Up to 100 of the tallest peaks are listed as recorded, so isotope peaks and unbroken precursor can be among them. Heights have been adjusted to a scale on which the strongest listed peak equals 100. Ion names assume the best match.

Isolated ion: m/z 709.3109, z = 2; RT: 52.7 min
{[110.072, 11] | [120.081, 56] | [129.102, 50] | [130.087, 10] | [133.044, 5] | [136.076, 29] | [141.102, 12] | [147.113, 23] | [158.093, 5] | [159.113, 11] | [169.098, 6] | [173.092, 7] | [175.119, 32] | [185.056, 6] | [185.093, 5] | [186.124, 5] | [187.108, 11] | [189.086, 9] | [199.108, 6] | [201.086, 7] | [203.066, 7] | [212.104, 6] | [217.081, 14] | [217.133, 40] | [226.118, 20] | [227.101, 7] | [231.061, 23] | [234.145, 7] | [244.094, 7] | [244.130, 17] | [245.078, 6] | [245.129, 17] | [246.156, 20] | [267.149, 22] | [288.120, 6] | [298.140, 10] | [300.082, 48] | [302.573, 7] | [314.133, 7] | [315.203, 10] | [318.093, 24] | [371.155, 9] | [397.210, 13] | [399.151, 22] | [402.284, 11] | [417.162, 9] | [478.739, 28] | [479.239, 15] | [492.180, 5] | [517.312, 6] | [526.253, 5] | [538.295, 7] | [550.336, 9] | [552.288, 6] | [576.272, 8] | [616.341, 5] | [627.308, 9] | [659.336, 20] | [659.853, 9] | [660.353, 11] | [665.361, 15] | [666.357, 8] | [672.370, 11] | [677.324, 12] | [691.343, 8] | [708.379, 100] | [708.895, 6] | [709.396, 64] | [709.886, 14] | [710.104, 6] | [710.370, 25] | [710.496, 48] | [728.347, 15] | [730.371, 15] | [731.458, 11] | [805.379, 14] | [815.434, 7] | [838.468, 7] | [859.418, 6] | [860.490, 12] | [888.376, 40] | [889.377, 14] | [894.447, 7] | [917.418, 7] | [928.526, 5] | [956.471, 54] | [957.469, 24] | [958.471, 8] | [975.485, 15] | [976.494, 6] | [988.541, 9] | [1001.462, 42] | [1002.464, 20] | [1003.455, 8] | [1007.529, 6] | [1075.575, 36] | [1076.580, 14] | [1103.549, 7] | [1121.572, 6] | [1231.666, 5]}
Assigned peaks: 147.113 y1 +K | 234.145 y2 +S | 397.210 y3 +Y | 526.253 y4 +E | 728.347 y6 +TT | 888.376 y7 +C(cam) | 1001.462 y8 +I | 231.061 b2 +DD | 318.093 b3 +S | 417.162 b4 +V | 129.102 y1-18 | 130.087 y1-17 | 300.082 b3-18 | 399.151 b4-18 | 203.066 a2 | 492.180 int C(cam)TTE | 133.044 imm C(cam) | 136.076 imm Y | 889.377 y7 13C | 1002.464 y8 13C
Sequence: DDSVIC(cam)TTEYSK
Est. probability: 99%
Calculated mass: 1416.6079 Da; Precursor mass error: -0.4 ppm; Explained intensity: 26%; Bonds covered: 9 of 11; From protein: Laminin subunit alpha (GEV33_008053, A0A8J6HHA1); Location: 238-249; Taxon: Tenebrio molitor; Neutral mass: 1416.607 Da; Order not fixed by the main ion series: none

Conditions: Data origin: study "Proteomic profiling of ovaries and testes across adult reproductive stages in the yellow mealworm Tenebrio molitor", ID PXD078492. This one is from Tenebrio molitor. Enzymatic digestion was performed using trypsin. How were the spectra acquired? On Q Exactive HF, using HCD.